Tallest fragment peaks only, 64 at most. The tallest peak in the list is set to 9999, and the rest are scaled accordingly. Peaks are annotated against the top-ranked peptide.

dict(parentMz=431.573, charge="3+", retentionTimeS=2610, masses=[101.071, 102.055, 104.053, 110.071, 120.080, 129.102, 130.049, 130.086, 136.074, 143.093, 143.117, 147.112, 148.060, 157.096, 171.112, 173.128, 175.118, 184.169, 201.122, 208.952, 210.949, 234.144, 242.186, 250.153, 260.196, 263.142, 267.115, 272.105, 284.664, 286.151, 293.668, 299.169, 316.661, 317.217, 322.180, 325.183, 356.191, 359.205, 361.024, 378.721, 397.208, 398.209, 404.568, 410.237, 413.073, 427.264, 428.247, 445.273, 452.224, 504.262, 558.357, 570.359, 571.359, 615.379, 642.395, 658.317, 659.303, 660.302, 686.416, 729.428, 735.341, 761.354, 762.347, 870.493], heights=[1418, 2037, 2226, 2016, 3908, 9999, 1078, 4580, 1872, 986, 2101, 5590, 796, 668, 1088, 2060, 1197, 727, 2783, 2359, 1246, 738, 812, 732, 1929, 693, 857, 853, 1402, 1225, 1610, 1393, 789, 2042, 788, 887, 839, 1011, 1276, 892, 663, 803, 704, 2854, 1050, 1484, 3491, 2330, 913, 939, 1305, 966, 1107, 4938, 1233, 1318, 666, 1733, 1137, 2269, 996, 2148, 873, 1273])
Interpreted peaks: {"y1 +K": 147.112, "y2 +I": 260.196, "y3 +G": 317.217, "y4 +Q": 445.273, "y5 +L": 558.357, "y6 +G": 615.379, "y7 +A": 686.416, "y9 +PS": 870.493, "b7": 735.341, "y1-H2O": 129.102, "y1-NH3": 130.086, "y2-H2O": 242.186, "y4-H2O": 427.264, "y4-NH3": 428.247, "y8-NH3++": 378.721, "b3-CH4SO": 359.205, "a2": 267.115, "precursor-CH4SO+++": 410.237, "int(GLQ)": 299.169, "int(GLQG)": 356.191, "Q immonium": 101.071, "M immonium": 104.053, "F immonium": 120.080}
ID: M[Oxidation]FKPSAGLQGIK - very high, 99%
Chemical formula: C58H97N15O16S | Share of listed intensity explained: 53% | Backbone bonds with an ion: 8 of 11 | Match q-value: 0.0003 | Protein match: Fumarate hydratase (GXM18_18340, A0ABX6JD79) | Measured neutral mass: 1291.697 Da

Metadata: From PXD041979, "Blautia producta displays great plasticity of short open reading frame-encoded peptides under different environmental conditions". The sample comes from Blautia producta ATCC 27340 = DSM 2950. Sample details: strain: DSM 2950; genome: CP039126; material: cells; time: exponential phase; medium: YCFA; extract: low-molecular-weight fraction, basic depletion (ACN/TEAB). The enzyme used for digestion was trypsin. Spectra were acquired by HCD fragmentation.